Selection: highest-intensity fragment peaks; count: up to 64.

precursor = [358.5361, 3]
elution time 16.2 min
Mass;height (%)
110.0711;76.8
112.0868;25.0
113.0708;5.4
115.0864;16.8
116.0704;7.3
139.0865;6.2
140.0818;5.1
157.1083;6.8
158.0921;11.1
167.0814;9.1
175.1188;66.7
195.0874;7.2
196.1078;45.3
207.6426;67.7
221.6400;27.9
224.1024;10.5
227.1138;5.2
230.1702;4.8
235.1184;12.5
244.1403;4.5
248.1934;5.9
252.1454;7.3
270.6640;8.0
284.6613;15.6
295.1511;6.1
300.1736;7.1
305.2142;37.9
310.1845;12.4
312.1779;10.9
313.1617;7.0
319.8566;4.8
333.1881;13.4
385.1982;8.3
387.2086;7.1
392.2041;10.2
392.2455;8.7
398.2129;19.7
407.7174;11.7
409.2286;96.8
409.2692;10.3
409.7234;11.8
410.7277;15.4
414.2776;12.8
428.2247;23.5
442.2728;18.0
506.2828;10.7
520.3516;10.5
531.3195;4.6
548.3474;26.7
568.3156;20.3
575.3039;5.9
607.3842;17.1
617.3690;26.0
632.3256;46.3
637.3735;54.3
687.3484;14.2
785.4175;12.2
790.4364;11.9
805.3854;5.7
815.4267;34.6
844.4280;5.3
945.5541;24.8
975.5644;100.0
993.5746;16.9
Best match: (tmtpro)-HGS(-h2o)PPHR [90%]
Elemental formula: C41[13C]7H73N15[15N]2O11; Precursor mass error: +1.3 ppm; Share of listed intensity explained: 42%; Backbone bonds with an ion: 6 of 6; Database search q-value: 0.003; Protein: Src homology 2 domain containing F (Shf, F1M4K0); Residues the ladder does not order: none
Marked peaks:
| m/z | ion |
|---|---|
| 110.0711 | imm. H |
| 112.0868 | imm. R-NH3 |
| 157.1083 | y1-H2O |
| 158.0921 | y1-NH3 |
| 175.1188 | y1 |
| 221.6400 | b1^2 |
| 224.1024 | int. GS(-h2o)P |
| 284.6613 | b3^2 |
| 295.1511 | y2-NH3 |
| 305.2142 | whole tag |
| 312.1779 | y2 |
| 333.1881 | b4^2 |
| 392.2041 | y3-NH3 |
| 409.2286 | y3 |
| 414.2776 | a1 |
| 442.2728 | b1 |
| 506.2828 | y4 |
| 568.3156 | b3 |
| 575.3039 | y5 |
| 632.3256 | y6 |

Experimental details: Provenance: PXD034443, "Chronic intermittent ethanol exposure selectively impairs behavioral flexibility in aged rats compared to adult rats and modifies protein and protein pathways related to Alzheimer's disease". Sample organism: Rattus norvegicus. The sample: material: hippocampus; time: aged (70 weeks old at start); extract: phosphopeptide enrichment; tmt mix: ethanol gavage and water gavage rats; fraction: 5. The protease used was trypsin. Analysis was carried out on Q Exactive HF.